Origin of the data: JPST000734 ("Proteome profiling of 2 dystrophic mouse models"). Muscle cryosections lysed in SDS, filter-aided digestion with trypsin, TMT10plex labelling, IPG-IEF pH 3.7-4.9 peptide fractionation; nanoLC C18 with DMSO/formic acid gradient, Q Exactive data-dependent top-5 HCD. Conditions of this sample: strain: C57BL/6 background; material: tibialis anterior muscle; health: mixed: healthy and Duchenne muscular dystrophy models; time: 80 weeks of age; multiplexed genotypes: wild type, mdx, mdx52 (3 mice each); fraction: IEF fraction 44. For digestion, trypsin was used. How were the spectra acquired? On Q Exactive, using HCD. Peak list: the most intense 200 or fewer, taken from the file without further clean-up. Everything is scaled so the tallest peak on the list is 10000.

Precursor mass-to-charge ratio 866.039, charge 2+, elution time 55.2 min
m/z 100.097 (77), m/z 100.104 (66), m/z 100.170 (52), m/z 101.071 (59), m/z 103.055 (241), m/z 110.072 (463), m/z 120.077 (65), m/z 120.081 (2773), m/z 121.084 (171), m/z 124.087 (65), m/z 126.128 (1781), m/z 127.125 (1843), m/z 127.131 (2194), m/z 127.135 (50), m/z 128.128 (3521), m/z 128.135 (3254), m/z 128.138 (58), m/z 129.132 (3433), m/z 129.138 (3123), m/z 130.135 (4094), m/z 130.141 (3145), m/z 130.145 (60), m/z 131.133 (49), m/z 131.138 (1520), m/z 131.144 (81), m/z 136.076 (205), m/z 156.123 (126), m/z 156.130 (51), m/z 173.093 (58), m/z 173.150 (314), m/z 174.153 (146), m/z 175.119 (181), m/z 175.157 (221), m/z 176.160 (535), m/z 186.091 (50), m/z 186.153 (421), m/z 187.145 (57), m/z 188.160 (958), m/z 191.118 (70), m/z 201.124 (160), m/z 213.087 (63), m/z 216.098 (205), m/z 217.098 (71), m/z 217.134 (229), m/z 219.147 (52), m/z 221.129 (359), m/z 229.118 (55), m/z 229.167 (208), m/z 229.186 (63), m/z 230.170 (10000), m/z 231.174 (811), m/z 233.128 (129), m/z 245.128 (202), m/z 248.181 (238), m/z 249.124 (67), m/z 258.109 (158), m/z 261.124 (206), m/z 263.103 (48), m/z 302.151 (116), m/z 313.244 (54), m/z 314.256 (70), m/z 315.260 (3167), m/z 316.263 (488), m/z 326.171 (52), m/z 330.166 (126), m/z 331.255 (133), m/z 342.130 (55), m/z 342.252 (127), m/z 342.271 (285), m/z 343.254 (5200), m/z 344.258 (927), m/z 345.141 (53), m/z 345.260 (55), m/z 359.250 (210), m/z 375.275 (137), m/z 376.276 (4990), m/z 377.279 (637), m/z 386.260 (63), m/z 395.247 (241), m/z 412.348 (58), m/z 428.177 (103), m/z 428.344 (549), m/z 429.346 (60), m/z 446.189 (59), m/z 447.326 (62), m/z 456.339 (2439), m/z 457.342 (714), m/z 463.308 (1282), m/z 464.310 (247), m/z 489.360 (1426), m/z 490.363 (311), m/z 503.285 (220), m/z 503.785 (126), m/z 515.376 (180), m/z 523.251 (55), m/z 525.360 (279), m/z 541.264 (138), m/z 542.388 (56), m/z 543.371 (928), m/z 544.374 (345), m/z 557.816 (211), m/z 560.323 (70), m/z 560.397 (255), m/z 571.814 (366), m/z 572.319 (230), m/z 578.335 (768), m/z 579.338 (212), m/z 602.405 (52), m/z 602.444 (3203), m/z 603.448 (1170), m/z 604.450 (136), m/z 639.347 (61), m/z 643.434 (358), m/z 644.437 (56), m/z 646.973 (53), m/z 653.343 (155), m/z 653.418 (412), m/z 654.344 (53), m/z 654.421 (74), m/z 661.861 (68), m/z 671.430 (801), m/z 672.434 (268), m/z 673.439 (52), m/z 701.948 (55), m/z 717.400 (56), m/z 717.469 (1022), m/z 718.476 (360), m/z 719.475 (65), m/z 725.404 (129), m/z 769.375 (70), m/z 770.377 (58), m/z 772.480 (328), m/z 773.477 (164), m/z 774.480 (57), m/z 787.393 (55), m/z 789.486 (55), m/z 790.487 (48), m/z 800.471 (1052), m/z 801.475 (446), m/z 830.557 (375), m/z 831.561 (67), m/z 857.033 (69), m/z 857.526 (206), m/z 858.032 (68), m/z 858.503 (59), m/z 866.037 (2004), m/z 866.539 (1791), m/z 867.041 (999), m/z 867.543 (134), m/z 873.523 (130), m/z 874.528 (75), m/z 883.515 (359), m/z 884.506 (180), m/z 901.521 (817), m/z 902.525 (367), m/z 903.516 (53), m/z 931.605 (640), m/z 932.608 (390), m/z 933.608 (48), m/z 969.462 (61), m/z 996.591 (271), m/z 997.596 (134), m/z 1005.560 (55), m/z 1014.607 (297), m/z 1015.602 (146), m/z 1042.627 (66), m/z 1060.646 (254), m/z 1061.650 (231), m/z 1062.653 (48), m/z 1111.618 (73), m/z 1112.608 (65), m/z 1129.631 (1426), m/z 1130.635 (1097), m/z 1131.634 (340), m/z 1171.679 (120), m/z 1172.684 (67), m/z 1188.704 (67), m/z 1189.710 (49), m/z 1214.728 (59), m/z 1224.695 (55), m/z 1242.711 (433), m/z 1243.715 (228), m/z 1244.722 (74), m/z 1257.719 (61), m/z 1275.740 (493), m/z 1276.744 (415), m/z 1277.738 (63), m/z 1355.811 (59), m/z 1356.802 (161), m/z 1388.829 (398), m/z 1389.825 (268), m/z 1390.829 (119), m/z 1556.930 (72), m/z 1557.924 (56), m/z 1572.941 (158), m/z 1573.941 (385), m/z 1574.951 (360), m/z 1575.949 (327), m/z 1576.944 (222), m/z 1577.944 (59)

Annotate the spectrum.
imm. Q	101.071
tag reporter	126.128
tag reporter	127.125
tag reporter	127.131
tag reporter	127.135
tag reporter	128.128
tag reporter	128.135
tag reporter	128.138
tag reporter	129.132
tag reporter	129.138
tag reporter	130.135
tag reporter	130.141
tag reporter	130.145
tag reporter	131.133
tag reporter	131.138
tag reporter	131.144
int. IS	201.124
int. SQ	216.098
int. ID	229.118
intact tag	230.170
intact tag 13C	231.174
int. QE	258.109
a1	315.260
a1 13C	316.263
int. TID	330.166
b1	343.254
b1 13C	344.258
int. SQE	345.141
b1 13C2	345.260
y1-NH3	359.250
y1	376.276
y1 13C	377.279
a2	428.344
a2 13C	429.346
int. SQET	446.189
b2	456.339
b2 13C	457.342
y2	489.360
y2 13C	490.363
a3	515.376
b3-H2O	525.360
b3	543.371
b3 13C	544.374
y3	602.444
y3 13C	603.448
y3 13C2	604.450
a4	643.434
a4 13C	644.437
b4-H2O	653.418
b4-H2O 13C	654.421
b4	671.430
b4 13C	672.434
b4 13C2	673.439
y4	717.469
y4 13C	718.476
y4 13C2	719.475
a5	772.480
a5 13C	773.477
a5 13C2	774.480
b5	800.471
b5 13C	801.475
y5	830.557
y5 13C	831.561
precursor-H2O^2+	857.033
precursor-NH3^2+	857.526
precursor-NH3^2+ 13C	858.032
precursor^2+	866.037
precursor^2+ 13C	866.539
precursor^2+ 13C2	867.041
precursor^2+ 13C3	867.543
a6	873.523
a6 13C	874.528
b6-H2O	883.515
b6	901.521
b6 13C	902.525
y6	931.605
y6 13C	932.608
y6 13C2	933.608
b7-H2O	996.591
b7-H2O 13C	997.596
b7	1014.607
b7 13C	1015.602
y7-H2O	1042.627
y7	1060.646
y7 13C	1061.650
y7 13C2	1062.653
b8-H2O	1111.618
b8	1129.631
b8 13C	1130.635
b8 13C2	1131.634
y8-NH3	1171.679
y8-NH3 13C	1172.684
y8	1188.704
y8 13C	1189.710
a9	1214.728
b9-H2O	1224.695
b9	1242.711
b9 13C	1243.715
b9 13C2	1244.722
y9-H2O	1257.719
y9	1275.740
y9 13C	1276.744
y9 13C2	1277.738
b10	1355.811
y10	1388.829
y10 13C	1389.825
y10 13C2	1390.829

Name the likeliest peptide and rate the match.
[TMT6plex]-IISQETIDLIK[TMT6plex] (confidence 0.99)

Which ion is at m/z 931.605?
The peak at m/z 931.605 is assigned to y6, which represents the last 6 residues (TIDLIK), charge 1+.

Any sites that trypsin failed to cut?
No, none.

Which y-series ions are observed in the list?
y1, y2, y3, y4, y5, y6, y7, y8, y9 and y10.